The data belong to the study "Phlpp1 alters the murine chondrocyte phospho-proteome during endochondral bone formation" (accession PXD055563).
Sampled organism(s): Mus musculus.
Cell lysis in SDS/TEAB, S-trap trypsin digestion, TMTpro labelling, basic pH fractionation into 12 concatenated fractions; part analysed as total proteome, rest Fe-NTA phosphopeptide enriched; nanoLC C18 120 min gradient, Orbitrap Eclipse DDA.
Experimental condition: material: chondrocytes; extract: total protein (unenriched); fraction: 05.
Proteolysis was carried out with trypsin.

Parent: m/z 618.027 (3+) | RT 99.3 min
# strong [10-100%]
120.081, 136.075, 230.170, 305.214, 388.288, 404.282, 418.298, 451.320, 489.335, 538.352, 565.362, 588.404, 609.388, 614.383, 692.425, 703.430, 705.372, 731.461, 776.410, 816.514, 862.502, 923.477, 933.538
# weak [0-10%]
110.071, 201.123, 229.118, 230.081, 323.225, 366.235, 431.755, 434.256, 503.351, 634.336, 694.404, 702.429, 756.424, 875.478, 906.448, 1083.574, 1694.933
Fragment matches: y1 +K[+304.2071] at 451.320 | y2 +N at 565.362 | y3 +E at 694.404 | y5 +DN at 923.477 | b1 +[+304.2071]-L at 418.298 | b2 +A at 489.335 | b3 +V at 588.404 | b4 +D at 703.430 | b5 +I at 816.514 | y5-17 at 906.448 | cleaved tag at 305.214
Potential peptides:
#1 [+304.2071]-LAVDILDNENK[+304.2071] - firm, 99%
Molecular formula: C69[13C]14H140N16[15N]4O26
Calculated mass: 1851.0599 Da
Backbone bonds with an ion: 9 of 10
Neutral mass: 1851.059 Da